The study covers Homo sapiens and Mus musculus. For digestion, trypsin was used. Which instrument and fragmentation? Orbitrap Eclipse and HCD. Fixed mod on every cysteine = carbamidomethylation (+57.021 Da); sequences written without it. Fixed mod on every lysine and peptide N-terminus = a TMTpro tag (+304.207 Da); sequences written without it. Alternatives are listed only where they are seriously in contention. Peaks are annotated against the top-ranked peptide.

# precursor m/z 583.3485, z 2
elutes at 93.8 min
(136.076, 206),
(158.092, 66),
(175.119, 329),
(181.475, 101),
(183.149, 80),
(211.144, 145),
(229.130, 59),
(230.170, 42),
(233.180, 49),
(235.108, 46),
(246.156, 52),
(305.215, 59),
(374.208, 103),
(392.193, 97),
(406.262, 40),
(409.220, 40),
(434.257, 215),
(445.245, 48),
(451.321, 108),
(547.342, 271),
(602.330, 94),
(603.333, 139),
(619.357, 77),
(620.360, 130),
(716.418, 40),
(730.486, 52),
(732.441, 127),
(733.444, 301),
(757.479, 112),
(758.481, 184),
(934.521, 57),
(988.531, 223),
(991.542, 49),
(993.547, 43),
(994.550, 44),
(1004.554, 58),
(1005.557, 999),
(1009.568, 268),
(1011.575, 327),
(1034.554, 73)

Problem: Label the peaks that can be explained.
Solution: imm(Y) = 136.076; y1-NH3 = 158.092; y1 = 175.119; y2-NH3 = 229.130; y2 = 246.156; intact tag = 305.215; int. PLY = 374.208; y3-NH3 = 392.193; a1 = 406.262; y3 = 409.220; b1 = 434.257; int. PLYA = 445.245; b2 = 547.342; y5-NH3 = 602.330; y5 = 619.357; y6 = 732.441; b4 = 757.479

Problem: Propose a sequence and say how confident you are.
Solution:
- ELPLYAR: 99%

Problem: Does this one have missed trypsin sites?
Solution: None.

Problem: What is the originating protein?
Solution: Long-chain fatty acid transport protein 4 (SLC27A4, Q6P1M0, Homo sapiens), residues 572 to 578 (shared; other genes: 1).